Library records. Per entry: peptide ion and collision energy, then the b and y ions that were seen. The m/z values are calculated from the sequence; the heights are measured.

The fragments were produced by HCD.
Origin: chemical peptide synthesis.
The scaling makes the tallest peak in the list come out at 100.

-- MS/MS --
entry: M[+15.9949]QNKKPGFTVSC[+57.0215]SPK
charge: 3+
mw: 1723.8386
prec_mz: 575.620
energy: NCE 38
idx, m/z, rel. int. (%), assignment
1, 147.113, 32, y1
2, 244.166, 100, y2
3, 276.101, 19, b2
4, 331.198, 31, y3
5, 339.168, 3, y6(2+)
6, 390.144, 7, b3
7, 463.226, 2, y8(2+)
8, 491.228, 18, y4
9, 518.239, 5, b4
10, 524.766, 8, b9(2+)
11, 540.263, 12, y10(2+)
12, 574.300, 4, b10(2+)
13, 578.260, 97, y5
14, 604.311, 15, y11(2+)
15, 617.816, 3, b11(2+)
16, 646.334, 6, b5
17, 668.358, 3, y12(2+)
18, 677.329, 59, y6
19, 725.380, 7, y13(2+)
20, 778.376, 48, y7
21, 925.445, 11, y8
22, 947.477, 2, b8
23, 982.466, 27, y9
24, 1079.519, 66, y10
25, 1207.614, 5, y11

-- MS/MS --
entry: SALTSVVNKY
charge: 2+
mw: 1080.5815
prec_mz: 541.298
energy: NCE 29
idx, m/z, rel. int. (%), assignment
1, 159.076, 57, b2
2, 182.081, 16, y1
3, 272.160, 40, b3
4, 310.176, 22, y2
5, 355.198, 13, y6(2+)
6, 373.208, 25, b4
7, 405.721, 4, y7(2+)
8, 424.219, 41, y3
9, 450.761, 2, b9(2+)
10, 460.240, 4, b5
11, 462.263, 11, y8(2+)
12, 523.287, 50, y4
13, 559.309, 5, b6
14, 622.356, 24, y5
15, 658.377, 3, b7
16, 709.388, 71, y6
17, 772.420, 1, b8
18, 810.436, 100, y7
19, 900.515, 2, b9
20, 923.520, 39, y8
21, 994.557, 2, y9

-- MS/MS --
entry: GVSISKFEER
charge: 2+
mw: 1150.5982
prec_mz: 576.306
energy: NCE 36
idx, m/z, rel. int. (%), assignment
1, 157.097, 19, b2
2, 175.119, 15, y1
3, 244.129, 29, b3
4, 304.162, 24, y2
5, 354.687, 5, y5(2+)
6, 398.203, 12, y6(2+)
7, 433.204, 7, y3
8, 454.745, 5, y7(2+)
9, 489.251, 2, b9(2+)
10, 498.261, 19, y8(2+)
11, 547.796, 2, y9(2+)
12, 580.273, 36, y4
13, 708.367, 22, y5
14, 795.400, 100, y6
15, 848.451, 1, b8
16, 908.484, 17, y7
17, 977.494, 3, b9
18, 995.516, 45, y8

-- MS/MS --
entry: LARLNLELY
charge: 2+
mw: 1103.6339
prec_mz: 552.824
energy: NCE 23
idx, m/z, rel. int. (%), assignment
1, 182.081, 71, y1
2, 185.128, 1, b2
3, 295.165, 59, y2
4, 341.230, 4, b3
5, 405.745, 45, b7(2+)
6, 424.208, 4, y3
7, 462.287, 67, b8(2+)
8, 537.292, 1, y4
9, 568.357, 5, b5
10, 681.441, 14, b6
11, 810.483, 100, b7
12, 920.520, 1, y7
13, 923.567, 64, b8

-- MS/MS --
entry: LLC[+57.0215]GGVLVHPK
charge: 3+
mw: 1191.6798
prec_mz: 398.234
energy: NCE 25
idx, m/z, rel. int. (%), assignment
1, 147.113, 6, y1
2, 191.116, 3, y3(2+)
3, 227.175, 31, b2
4, 240.650, 4, y4(2+)
5, 244.166, 84, y2
6, 297.192, 20, y5(2+)
7, 346.726, 4, y6(2+)
8, 375.237, 3, y7(2+)
9, 381.224, 41, y3
10, 387.206, 7, b3
11, 403.748, 12, y8(2+)
12, 444.228, 2, b4
13, 480.293, 57, y4
14, 483.763, 100, y9(2+)
15, 501.249, 15, b5
16, 540.305, 20, y10(2+)
17, 593.377, 76, y5
18, 600.317, 13, b6
19, 692.445, 9, y6
20, 713.401, 2, b7
21, 749.467, 17, y7
22, 806.488, 31, y8
23, 966.519, 3, y9